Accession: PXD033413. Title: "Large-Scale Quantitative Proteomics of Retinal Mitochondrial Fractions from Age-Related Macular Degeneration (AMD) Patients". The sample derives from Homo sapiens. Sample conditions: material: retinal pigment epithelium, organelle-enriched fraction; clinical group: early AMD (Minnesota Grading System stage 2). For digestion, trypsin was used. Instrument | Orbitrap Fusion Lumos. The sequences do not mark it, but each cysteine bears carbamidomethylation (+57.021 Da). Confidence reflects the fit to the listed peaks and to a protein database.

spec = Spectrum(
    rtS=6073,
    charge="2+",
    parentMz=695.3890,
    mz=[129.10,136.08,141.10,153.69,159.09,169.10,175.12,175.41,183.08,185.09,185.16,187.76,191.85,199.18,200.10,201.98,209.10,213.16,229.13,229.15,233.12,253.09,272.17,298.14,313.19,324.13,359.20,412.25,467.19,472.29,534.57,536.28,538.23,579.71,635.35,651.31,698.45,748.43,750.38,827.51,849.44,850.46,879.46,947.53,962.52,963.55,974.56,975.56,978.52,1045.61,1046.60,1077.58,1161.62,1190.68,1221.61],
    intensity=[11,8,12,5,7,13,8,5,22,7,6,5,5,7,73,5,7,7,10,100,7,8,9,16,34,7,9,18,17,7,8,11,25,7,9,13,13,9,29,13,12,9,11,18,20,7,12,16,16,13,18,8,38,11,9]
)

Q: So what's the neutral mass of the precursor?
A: 1388.763 Da, found by subtracting 1.00728 from the m/z and multiplying the difference by 2.

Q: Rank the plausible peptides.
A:
- AQLVVIAHDVDPI (very high)

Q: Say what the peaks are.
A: 183.08 (b2-NH3), 185.16 (LV-CO internal), 200.10 (b2), 209.10 (AH internal), 213.16 (LV internal), 229.15 (y2), 253.09 (HD internal), 313.19 (b3), 412.25 (b4), 467.19 (HDVD internal), 879.46 (y8), 947.53 (b9), 978.52 (y9), 1046.60 (b10), 1161.62 (b11), 1190.68 (y11)

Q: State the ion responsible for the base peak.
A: Peak at m/z 229.15, assigned y2: the last 2 residues (PI), charge 1+.

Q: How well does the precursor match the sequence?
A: -2.1 ppm, based on a calculated m/z of 695.3905.

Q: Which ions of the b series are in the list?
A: b2, b3, b4, b9, b10 and b11.

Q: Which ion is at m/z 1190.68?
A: Identity of m/z 1190.68: y11 - the last 11 residues (LVVIAHDVDPI), charge 1+.